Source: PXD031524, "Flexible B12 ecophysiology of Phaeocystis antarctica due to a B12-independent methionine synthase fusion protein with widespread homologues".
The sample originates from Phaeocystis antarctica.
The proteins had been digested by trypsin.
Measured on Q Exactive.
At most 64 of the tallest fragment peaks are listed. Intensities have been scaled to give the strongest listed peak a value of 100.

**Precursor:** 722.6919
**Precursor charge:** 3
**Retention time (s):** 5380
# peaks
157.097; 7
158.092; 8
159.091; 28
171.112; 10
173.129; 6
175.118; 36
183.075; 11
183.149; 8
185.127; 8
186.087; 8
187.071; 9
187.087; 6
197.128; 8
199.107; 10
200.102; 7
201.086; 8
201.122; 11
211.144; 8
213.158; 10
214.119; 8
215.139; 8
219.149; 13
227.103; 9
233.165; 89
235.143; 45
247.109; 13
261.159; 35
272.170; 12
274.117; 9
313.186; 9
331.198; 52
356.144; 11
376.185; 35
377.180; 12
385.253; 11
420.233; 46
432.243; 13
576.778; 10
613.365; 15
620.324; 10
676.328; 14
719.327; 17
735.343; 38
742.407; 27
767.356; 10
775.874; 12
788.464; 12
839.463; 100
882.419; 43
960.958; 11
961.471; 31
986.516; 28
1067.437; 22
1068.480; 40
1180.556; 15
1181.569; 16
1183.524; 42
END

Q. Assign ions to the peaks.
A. 158.092 y1-NH3 | 175.118 y1 | 183.075 b2-NH3 | 200.102 b2 | 272.170 y2 | 356.144 PEE internal | 385.253 y3 | 420.233 y7^2 | 613.365 y5 | 742.407 y6 | 839.463 y7 | 986.516 y8

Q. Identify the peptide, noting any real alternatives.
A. AQDQPHENFIFPEEVLPR [very high, 99%]

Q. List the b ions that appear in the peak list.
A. b2.

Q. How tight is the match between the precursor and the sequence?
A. Theoretical m/z = 722.6920, thus error = -0.1 ppm.

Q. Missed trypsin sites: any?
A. Zero.